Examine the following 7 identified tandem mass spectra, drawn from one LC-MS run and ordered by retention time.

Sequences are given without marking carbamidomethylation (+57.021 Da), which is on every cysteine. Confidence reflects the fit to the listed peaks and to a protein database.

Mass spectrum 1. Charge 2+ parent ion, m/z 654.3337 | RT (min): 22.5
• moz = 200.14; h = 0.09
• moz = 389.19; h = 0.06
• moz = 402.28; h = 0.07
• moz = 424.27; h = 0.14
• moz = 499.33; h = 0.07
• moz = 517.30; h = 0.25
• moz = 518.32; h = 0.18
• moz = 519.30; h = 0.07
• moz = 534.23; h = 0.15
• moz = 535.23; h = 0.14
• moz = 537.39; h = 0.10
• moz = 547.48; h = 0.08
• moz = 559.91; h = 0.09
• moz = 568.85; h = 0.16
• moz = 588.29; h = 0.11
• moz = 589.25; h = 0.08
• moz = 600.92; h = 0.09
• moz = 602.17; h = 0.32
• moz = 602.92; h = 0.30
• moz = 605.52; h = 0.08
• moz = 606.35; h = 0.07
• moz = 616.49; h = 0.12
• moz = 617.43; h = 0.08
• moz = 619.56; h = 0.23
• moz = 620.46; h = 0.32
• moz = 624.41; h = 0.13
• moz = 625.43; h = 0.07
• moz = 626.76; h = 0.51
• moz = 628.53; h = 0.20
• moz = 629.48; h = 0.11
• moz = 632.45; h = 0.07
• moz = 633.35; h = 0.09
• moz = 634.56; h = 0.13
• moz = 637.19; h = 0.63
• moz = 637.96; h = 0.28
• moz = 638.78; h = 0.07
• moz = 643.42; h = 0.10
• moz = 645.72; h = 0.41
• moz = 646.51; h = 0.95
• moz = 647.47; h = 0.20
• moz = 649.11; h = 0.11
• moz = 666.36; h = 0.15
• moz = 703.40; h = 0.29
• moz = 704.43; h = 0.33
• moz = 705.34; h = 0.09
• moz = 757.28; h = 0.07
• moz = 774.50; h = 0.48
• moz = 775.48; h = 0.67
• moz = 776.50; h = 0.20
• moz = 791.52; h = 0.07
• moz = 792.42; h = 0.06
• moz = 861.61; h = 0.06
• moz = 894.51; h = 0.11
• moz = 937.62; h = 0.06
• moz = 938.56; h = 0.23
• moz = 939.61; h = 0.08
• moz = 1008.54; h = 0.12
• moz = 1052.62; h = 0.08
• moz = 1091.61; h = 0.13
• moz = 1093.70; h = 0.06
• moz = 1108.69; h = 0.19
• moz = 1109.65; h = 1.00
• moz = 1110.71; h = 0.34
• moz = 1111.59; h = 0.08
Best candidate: AQGNYASVDAIAK 99%
Elemental formula: C56H90N16O20
Assignments: 402.28 = y4+; 517.30 = y5+; 616.49 = y6+; 703.40 = y7+; 774.50 = y8+; 937.62 = y9+; 1108.69 = y11+; 200.14 = b2+; 534.23 = b5+; 791.52 = b8+; 499.33 = y5-H2O+; 588.29 = b6-NH3+; 645.72 = prec-H2O++

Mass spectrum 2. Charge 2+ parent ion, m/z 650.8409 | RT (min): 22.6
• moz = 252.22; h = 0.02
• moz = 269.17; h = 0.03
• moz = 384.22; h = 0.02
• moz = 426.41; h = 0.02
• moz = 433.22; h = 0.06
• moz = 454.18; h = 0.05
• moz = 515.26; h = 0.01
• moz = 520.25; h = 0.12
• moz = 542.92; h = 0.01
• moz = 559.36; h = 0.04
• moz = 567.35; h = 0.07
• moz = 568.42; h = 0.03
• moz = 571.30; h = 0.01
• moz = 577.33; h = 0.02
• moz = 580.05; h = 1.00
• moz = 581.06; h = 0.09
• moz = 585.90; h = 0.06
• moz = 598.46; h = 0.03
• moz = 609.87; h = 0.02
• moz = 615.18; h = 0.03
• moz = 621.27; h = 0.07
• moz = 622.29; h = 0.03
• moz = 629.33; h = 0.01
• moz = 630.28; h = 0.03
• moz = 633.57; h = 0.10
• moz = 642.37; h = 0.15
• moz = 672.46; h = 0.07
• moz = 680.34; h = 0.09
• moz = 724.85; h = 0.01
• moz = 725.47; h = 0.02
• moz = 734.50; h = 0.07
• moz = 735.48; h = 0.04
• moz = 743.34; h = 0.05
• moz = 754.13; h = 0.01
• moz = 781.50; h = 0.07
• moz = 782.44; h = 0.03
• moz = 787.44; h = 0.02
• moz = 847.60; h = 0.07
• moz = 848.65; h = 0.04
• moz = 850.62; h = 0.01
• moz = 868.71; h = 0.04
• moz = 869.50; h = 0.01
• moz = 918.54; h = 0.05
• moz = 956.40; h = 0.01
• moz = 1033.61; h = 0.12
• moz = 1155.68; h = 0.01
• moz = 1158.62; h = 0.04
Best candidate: AAPDVIITSNDGK 99%
Elemental formula: C55H93N15O21
Assignments: 433.22 = y4+; 520.25 = y5+; 621.27 = y6+; 734.50 = y7+; 847.60 = y8+; 1158.62 = y11+; 580.05 = y11++; 454.18 = b5+; 567.35 = b6+; 680.34 = b7+; 781.50 = b8+; 568.42 = b6+ iso1; 622.29 = y6+ iso1; 735.48 = y7+ iso1; 782.44 = b8+ iso1; 848.65 = y8+ iso1

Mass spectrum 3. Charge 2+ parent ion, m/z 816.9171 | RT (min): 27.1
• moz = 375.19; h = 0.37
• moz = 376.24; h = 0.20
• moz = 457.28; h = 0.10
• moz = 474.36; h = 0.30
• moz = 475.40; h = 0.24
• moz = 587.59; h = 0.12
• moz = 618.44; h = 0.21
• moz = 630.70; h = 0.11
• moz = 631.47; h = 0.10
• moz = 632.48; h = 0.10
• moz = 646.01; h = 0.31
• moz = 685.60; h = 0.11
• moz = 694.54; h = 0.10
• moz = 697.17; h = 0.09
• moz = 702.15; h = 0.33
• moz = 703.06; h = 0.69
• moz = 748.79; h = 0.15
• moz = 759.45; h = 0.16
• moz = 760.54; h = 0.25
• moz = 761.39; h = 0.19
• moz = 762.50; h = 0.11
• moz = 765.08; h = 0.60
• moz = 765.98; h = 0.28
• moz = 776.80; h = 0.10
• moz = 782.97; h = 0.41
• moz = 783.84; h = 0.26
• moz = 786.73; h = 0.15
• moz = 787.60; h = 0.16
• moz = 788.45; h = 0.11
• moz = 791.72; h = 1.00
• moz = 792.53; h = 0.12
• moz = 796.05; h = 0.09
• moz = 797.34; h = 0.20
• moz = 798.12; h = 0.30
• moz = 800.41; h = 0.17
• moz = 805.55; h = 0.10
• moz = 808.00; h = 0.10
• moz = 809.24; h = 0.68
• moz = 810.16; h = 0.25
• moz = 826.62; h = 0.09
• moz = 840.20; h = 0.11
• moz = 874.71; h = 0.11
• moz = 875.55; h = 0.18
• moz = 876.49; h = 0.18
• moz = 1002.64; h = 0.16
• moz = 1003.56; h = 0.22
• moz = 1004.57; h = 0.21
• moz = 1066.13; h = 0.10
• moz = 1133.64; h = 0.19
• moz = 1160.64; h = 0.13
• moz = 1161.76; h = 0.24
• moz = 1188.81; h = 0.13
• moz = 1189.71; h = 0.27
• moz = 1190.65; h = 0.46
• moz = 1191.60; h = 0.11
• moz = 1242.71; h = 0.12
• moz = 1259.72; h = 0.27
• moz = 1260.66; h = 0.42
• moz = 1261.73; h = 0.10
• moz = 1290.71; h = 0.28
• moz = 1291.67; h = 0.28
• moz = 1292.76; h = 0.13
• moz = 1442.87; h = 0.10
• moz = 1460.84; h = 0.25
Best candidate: VMITGEQDGDIVTVR 90%
Elemental formula: C68H117N19O25S
Assignments: 375.19 = y3+; 474.36 = y4+; 587.59 = y5+; 1002.64 = y9+; 457.28 = y4-NH3+; 702.15 = y6+ or y13++; 759.45 = y7+ or b7+; 808.00 = prec-H2O++

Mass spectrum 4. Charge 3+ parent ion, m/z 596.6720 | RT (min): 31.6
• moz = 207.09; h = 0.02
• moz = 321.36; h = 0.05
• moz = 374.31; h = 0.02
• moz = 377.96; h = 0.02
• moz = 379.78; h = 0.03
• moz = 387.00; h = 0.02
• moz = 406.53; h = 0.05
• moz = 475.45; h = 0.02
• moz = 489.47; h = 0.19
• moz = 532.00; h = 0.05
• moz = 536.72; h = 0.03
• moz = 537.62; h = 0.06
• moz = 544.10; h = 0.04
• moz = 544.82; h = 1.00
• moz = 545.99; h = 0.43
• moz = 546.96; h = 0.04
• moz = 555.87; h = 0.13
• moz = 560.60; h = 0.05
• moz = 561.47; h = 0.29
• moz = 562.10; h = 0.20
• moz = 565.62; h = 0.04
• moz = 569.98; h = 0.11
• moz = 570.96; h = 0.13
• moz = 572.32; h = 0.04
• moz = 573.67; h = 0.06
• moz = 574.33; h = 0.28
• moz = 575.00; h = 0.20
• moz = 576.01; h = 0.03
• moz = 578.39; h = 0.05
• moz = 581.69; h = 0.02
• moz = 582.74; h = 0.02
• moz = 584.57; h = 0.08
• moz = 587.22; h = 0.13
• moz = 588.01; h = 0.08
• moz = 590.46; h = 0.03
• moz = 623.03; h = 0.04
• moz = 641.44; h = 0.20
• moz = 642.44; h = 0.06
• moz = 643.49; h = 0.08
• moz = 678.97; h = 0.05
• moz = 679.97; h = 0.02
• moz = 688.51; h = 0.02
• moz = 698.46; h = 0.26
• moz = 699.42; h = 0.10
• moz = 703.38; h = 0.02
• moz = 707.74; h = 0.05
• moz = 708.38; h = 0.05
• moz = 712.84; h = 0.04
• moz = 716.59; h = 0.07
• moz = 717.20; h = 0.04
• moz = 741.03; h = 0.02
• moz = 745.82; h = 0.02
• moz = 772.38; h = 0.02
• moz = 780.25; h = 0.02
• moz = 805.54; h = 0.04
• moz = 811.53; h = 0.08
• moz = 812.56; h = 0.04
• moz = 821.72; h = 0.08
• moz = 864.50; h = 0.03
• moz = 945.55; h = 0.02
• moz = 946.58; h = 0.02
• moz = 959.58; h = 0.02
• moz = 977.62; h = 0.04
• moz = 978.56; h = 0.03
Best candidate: EAHAAGVDLILGPGLNIK 90%
Elemental formula: C80H134N22O24
Assignments: 374.31 = y3+; 641.44 = y6+; 698.46 = y7+; 811.53 = y8+; 864.50 = b9+; 977.62 = b10+; 489.47 = b10++; 574.33 = b12++; 623.03 = b13++; 821.72 = b17++; 959.58 = b10-H2O+; 642.44 = y6+ iso1; 699.42 = y7+ iso1; 812.56 = y8+ iso1; 978.56 = b10+ iso1

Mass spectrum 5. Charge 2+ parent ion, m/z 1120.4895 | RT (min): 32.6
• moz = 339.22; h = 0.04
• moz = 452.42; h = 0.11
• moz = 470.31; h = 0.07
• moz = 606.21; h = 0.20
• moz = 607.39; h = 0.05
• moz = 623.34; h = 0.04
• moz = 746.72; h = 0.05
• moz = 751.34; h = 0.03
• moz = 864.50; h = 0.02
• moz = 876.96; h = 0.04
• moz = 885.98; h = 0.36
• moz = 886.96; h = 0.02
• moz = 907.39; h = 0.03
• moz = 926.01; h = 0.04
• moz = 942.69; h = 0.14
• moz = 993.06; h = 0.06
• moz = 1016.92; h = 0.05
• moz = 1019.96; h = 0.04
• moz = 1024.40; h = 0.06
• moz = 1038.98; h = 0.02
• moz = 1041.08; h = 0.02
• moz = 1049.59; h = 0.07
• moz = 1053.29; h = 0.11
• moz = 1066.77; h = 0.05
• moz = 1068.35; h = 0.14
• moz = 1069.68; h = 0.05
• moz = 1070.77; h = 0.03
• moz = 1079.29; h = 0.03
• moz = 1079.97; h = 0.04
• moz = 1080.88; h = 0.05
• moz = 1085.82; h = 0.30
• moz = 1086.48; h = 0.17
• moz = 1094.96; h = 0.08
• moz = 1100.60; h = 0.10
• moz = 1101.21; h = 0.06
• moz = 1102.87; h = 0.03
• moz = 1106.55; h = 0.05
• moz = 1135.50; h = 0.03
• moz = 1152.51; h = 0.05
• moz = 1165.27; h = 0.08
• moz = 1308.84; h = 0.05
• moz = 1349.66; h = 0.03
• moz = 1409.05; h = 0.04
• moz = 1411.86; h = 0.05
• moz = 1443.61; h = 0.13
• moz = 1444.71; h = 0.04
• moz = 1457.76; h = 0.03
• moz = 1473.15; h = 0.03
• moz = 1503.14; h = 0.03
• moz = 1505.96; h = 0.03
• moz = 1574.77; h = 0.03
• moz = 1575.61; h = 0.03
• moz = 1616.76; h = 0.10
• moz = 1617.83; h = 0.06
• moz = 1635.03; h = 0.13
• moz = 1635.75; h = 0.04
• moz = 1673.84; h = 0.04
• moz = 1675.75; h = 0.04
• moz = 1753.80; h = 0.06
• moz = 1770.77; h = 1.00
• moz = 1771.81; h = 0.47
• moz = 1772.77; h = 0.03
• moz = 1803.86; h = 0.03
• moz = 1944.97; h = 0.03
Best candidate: AAITIPVMCMQCEEPACMK 99%
Elemental formula: C91H154N24O29S6 | Protein match: 4Fe-4S ferredoxin (B2M23_16020, A0AAC9QWD8)
Assignments: 606.21 = y5+; 864.50 = y7+; 1024.40 = y8+; 1152.51 = y9+; 1443.61 = y11+; 1770.77 = y14+; 885.98 = y14++; 942.69 = y15++; 993.06 = y16++; 1049.59 = y17++; 470.31 = b5+; 1135.50 = y9-NH3+; 1753.80 = y14-NH3+; 339.22 = b4-H2O+; 452.42 = b5-H2O+; 1616.76 = b14-H2O+; 1944.97 = b17-H2O+; 607.39 = y5+ iso1; 1444.71 = y11+ iso1; 1771.81 = y14+ iso1

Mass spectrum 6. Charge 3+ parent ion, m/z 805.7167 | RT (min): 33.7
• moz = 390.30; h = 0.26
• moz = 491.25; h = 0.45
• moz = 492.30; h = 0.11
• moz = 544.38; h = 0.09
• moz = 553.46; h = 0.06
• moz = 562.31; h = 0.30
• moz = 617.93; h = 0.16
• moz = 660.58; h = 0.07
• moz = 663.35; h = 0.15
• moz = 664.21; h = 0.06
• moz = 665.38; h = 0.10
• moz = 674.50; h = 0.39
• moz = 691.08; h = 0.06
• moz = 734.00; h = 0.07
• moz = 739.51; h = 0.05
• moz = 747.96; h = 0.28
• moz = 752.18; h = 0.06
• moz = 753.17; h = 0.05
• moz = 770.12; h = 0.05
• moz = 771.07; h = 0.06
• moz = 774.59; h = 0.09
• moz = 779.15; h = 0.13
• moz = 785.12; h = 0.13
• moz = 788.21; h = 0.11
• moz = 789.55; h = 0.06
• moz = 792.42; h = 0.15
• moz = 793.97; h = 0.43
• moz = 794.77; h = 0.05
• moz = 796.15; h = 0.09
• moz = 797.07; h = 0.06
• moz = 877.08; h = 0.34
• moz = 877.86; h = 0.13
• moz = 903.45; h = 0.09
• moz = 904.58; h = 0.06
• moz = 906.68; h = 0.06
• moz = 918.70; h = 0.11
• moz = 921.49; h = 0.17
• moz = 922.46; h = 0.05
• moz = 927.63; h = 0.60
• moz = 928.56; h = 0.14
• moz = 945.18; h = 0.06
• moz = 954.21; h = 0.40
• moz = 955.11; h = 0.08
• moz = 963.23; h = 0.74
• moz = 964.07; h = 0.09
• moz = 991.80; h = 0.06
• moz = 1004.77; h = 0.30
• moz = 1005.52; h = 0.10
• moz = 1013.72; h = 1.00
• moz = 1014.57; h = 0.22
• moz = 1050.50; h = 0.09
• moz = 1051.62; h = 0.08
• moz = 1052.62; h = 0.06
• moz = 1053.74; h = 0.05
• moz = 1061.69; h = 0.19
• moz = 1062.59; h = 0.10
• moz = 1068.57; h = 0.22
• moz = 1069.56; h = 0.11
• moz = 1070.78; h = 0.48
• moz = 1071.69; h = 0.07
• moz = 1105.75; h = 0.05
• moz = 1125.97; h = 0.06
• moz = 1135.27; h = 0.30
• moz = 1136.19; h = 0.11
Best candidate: AREEGYSQIAELFEETATNEK 99%
Elemental formula: C103H159N27O40
Assignments: 390.30 = y3+; 491.25 = y4+; 562.31 = y5+; 663.35 = y6+; 792.42 = y7+; 1068.57 = y9+; 553.46 = b10++; 617.93 = b11++; 674.50 = b12++; 877.08 = b15++; 927.63 = b16++; 963.23 = b17++; 1013.72 = b18++; 1070.78 = b19++; 1135.27 = b20++; 1050.50 = y9-H2O+; 665.38 = b12-H2O++; 918.70 = b16-H2O++; 954.21 = b17-H2O++; 1061.69 = b19-H2O++; 544.38 = b10-H2O++ or y5-H2O+; 747.96 = y13++ or b13++; 903.45 = b8-H2O+ or y8-H2O+; 921.49 = y8+ or b8+; 492.30 = y4+ iso1; 664.21 = y6+ iso1; 1051.62 = y9-H2O+ iso1; 1069.56 = y9+ iso1

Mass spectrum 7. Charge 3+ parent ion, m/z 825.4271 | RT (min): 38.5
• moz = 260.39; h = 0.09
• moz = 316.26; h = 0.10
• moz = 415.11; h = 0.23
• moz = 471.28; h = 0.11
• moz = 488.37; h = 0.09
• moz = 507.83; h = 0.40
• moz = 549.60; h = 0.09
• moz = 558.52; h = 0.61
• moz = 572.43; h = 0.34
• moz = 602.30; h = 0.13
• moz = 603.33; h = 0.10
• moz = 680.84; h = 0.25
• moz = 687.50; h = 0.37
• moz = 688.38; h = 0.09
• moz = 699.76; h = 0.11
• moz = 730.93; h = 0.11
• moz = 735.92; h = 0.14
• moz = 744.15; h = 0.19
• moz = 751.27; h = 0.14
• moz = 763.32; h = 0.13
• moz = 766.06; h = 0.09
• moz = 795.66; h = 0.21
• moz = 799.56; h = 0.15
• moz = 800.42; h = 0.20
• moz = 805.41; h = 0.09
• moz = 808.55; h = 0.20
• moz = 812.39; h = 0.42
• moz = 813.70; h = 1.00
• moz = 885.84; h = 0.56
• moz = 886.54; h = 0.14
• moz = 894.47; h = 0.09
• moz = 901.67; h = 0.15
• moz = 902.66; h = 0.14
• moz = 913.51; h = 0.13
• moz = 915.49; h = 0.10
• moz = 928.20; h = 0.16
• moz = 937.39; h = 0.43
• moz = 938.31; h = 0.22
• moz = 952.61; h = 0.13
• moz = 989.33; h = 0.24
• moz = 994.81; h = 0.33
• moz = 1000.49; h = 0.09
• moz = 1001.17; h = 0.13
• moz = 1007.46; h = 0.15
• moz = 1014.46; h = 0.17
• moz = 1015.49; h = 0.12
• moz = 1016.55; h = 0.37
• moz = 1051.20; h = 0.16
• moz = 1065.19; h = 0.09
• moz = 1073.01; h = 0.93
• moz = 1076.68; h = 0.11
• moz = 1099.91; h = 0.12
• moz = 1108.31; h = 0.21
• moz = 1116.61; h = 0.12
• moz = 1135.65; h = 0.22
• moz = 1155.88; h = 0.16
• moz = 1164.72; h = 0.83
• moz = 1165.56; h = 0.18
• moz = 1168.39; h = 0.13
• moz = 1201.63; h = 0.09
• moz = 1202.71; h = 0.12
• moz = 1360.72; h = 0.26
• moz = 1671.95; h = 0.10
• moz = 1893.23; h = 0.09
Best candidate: ATEVSNPLPSDDLFSTIDGAIAIK 90%
Elemental formula: C109H176N26O39
Assignments: 572.43 = y6+; 687.50 = y7+; 800.42 = y8+; 901.67 = y9+; 1135.65 = y11+; 937.39 = y18++; 488.37 = b5+; 602.30 = b6+; 812.39 = b8+; 744.15 = b14++; 894.47 = b17++; 1073.01 = b21++; 1108.31 = b22++; 1164.72 = b23++; 730.93 = y14-H2O++; 928.20 = y18-H2O++; 1155.88 = b23-H2O++; 688.38 = y7+ iso1

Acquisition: Sample origin: Eubacterium limosum. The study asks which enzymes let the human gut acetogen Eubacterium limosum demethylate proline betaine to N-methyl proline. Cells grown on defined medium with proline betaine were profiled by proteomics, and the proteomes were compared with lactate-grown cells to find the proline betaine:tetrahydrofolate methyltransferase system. Sample conditions: strain: ATCC 8486; material: cells; medium: defined medium with 50 mM proline betaine; treatment: growth substrate proline betaine. Peptides were generated by digestion with trypsin. The instrument was Orbitrap Fusion. The fragment scans are low resolution (about ±0.5 m/z).